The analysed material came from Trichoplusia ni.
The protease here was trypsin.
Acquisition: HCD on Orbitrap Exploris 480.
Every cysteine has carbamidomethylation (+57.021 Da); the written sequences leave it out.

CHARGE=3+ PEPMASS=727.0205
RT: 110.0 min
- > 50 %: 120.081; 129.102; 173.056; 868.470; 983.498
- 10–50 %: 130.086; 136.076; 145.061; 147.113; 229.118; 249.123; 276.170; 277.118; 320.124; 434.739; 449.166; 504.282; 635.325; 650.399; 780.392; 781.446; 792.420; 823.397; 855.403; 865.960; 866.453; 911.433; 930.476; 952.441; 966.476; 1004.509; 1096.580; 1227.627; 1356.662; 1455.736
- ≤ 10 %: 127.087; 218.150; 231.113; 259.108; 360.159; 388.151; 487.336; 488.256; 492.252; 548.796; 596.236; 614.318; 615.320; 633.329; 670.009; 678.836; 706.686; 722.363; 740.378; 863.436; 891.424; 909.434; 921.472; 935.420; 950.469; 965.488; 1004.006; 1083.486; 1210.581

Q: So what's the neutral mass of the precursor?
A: 2178.040 Da, from (m/z − 1.00728) × 3.

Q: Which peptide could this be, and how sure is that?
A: [Carbamyl]-EFEFKVEMIDSMYRLAK
Reliability: 0.90

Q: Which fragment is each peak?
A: [(120.081, "imm. F"), (129.102, "y1-18"), (130.086, "y1-17"), (136.076, "imm. Y"), (145.061, "a1"), (147.113, "y1"), (173.056, "b1"), (218.150, "y2"), (229.118, "internal VE"), (249.123, "internal FE-28"), (259.108, "internal FE-18"), (276.170, "internal FK"), (277.118, "internal FE"), (320.124, "b2"), (360.159, "internal VEM"), (434.739, "y7^2"), (449.166, "b3"), (487.336, "y4"), (488.256, "internal KVEM"), (492.252, "y8^2"), (504.282, "internal EFKV"), (548.796, "y9^2"), (596.236, "b4"), (614.318, "y10^2"), (650.399, "y5"), (678.836, "y11^2"), (781.446, "y6"), (792.420, "y13^2"), (823.397, "b6"), (865.960, "y14^2"), (868.470, "y7"), (921.472, "y15-18^2"), (930.476, "y15^2"), (935.420, "b7-17"), (952.441, "b7"), (965.488, "y8-18"), (966.476, "y8-17"), (983.498, "y8"), (1004.006, "y16^2"), (1004.509, "y16^2 isotope"), (1083.486, "b8"), (1096.580, "y9"), (1227.627, "y10"), (1356.662, "y11"), (1455.736, "y12")]

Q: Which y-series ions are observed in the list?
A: y1, y2, y4, y5, y6, y7, y8, y9, y10, y11, y12, y13, y14, y15 and y16.

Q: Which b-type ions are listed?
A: b1, b2, b3, b4, b6, b7 and b8.

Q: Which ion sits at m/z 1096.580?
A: Peak at m/z 1096.580, assigned y9: the last 9 residues (IDSMYRLAK), charge 1+.